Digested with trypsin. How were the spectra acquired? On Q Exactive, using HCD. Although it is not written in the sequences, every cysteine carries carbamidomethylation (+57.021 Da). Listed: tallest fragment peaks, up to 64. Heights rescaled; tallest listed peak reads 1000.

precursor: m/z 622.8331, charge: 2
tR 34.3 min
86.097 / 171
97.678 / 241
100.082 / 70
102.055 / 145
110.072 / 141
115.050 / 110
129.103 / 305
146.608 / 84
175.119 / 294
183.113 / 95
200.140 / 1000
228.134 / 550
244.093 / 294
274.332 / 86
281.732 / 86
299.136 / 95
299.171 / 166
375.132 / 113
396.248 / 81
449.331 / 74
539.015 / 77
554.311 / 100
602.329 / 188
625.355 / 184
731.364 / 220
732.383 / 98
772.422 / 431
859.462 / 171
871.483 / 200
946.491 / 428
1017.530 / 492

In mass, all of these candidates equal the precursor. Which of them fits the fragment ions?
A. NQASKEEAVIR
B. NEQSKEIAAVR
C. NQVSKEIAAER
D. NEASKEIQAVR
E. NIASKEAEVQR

Answer E: NIASKEAEVQR. Ion types: b and y; matched: 1 for A, 2 for B, 1 for C, 2 for D and 8 for E.

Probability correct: 0.99
Ion assignments: 200.140 [a2]; 228.134 [b2]; 1017.530 [y9]; 946.491 [y8]; 175.119 [y1]; 731.364 [y6]; 602.329 [y5]; 859.462 [y7]; 86.097 [imm. L/I]; 299.171 [b3]; 102.055 [imm. E]
Likely interfering peptide: GGEMVFANHKR, 2+, precursor 623.31. Ions: 115.050 [b2]; 244.093 [b3]; 375.132 [b4]; 554.311 [y4]; 625.355 [y5]; 772.422 [y6]; 871.483 [y7]